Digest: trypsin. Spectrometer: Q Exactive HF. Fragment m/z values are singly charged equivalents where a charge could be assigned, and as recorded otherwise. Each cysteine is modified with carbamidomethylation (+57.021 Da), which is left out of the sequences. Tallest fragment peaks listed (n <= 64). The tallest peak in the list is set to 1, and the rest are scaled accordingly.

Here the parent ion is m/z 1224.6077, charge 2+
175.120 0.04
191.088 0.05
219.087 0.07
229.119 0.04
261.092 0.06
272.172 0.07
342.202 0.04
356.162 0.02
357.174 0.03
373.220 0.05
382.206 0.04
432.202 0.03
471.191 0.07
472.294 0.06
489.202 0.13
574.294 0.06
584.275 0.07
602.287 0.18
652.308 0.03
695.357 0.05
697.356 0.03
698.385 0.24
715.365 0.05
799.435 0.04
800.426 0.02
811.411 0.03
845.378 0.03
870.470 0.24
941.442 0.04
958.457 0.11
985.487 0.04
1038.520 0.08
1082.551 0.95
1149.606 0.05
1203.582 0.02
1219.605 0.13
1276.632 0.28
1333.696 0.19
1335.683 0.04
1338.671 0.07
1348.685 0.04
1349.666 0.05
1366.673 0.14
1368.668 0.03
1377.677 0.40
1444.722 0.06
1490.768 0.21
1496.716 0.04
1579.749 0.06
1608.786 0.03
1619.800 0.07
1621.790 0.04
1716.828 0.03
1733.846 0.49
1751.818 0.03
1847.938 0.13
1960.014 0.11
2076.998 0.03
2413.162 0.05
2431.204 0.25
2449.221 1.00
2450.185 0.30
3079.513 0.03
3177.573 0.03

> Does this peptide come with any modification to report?
No.

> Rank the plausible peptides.
  EMIDLINEITGHPDATPEVTPR, probability 99%

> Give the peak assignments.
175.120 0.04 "y_1"
191.088 0.05 "?"
219.087 0.07 "?"
229.119 0.04 "int ID"
261.092 0.06 "b_2"
272.172 0.07 "y_2"
342.202 0.04 "int IDL"
356.162 0.02 "b_3-H2O"
357.174 0.03 "?"
373.220 0.05 "y_3"
382.206 0.04 "?"
432.202 0.03 "?"
471.191 0.07 "b_4-H2O"
472.294 0.06 "y_4"
489.202 0.13 "b_4"
574.294 0.06 "a_5"
584.275 0.07 "b_5-H2O"
602.287 0.18 "b_5"
652.308 0.03 "?"
695.357 0.05 "?"
697.356 0.03 "b_6-H2O"
698.385 0.24 "y_6"
715.365 0.05 "b_6"
799.435 0.04 "y_7"
800.426 0.02 "?"
811.411 0.03 "b_7-H2O"
845.378 0.03 "?"
870.470 0.24 "y_8"
941.442 0.04 "b_8-NH3"
958.457 0.11 "b_8"
985.487 0.04 "y_9"
1038.520 0.08 "?"
1082.551 0.95 "y_10"
1149.606 0.05 "?"
1203.582 0.02 "?"
1219.605 0.13 "y_11"
1276.632 0.28 "y_12"
1333.696 0.19 "?"
1335.683 0.04 "?"
1338.671 0.07 "a_12"
1348.685 0.04 "?"
1349.666 0.05 "?"
1366.673 0.14 "b_12"
1368.668 0.03 "?"
1377.677 0.40 "y_13"
1444.722 0.06 "?"
1490.768 0.21 "y_14"
1496.716 0.04 "?"
1579.749 0.06 "?"
1608.786 0.03 "?"
1619.800 0.07 "y_15"
1621.790 0.04 "?"
1716.828 0.03 "y_16-NH3"
1733.846 0.49 "y_16"
1751.818 0.03 "?"
1847.938 0.13 "?"
1960.014 0.11 "y_18"
2076.998 0.03 "?"
2413.162 0.05 "?"
2431.204 0.25 "?"
2449.221 1.00 "?"
2450.185 0.30 "?"
3079.513 0.03 "?"
3177.573 0.03 "?"

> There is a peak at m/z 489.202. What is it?
The signal at m/z 489.202 is annotated b_4: the first 4 residues (EMID), charge 1+.

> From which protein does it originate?
UDP-glucose 4-epimerase (galE3, A0ABY3Z6Q0), residues 259 to 280.

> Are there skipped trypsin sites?
No missed sites.

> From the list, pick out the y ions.
y1, y2, y3, y4, y6, y7, y8, y9, y10, y11, y12, y13, y14, y15, y16 and y18.